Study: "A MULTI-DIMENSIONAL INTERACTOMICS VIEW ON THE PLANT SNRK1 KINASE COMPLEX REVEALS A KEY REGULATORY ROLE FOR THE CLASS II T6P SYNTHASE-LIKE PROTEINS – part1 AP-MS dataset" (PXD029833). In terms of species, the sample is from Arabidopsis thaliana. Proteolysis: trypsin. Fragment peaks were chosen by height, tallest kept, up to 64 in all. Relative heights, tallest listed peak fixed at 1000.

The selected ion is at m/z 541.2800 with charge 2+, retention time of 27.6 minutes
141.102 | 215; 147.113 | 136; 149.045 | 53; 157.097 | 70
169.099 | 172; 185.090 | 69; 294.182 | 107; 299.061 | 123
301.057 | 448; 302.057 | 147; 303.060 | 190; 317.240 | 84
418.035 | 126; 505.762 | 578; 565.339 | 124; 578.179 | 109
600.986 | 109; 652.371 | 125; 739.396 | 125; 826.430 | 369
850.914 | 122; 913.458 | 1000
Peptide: APSSSSGLTFK
Confidence in the match: secure
Modifications: none; Explained intensity: 64%; Precursor neutral mass: 1080.545 Da
Ion assignments: a2 141.102; y1 147.113; b2 169.099; y2 294.182; y10^2 505.762; y5 565.339; y6 652.371; y7 739.396; y8 826.430; y9 913.458